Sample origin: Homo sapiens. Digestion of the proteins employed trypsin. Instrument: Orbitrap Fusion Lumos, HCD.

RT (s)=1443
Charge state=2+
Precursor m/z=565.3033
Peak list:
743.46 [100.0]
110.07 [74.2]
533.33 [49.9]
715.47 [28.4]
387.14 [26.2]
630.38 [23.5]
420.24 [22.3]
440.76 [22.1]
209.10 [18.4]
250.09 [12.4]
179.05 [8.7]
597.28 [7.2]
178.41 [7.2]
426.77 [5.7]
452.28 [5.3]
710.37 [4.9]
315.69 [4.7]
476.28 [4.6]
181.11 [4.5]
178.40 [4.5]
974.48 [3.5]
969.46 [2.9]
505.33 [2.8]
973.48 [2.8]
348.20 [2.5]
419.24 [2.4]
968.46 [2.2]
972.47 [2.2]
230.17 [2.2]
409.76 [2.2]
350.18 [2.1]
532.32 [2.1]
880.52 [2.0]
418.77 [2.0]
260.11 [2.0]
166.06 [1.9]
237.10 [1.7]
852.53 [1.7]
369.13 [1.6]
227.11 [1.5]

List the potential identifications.
1) [TMTpro]-DLPIHAC[Carbamidomethyl] (secure)

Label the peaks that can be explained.
b4 at 743.46 | imm(H) at 110.07 | b2 at 533.33 | a4 at 715.47 | y3 at 387.14 | b3 at 630.38 | b1 at 420.24 | b5^2 at 440.76 | internal-HA at 209.10 | y2 at 250.09 | y1 at 179.05 | y5 at 597.28 | y6 at 710.37 | b6^2 at 476.28 | internal-HA-CO at 181.11 | a2 at 505.33 | internal-PIH at 348.20 | internal-PIHA at 419.24 | b5 at 880.52 | a5 at 852.53 | y3-H2O at 369.13

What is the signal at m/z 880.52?
It is b5 at m/z 880.52: the first 5 residues (DLPIH), charge 1+.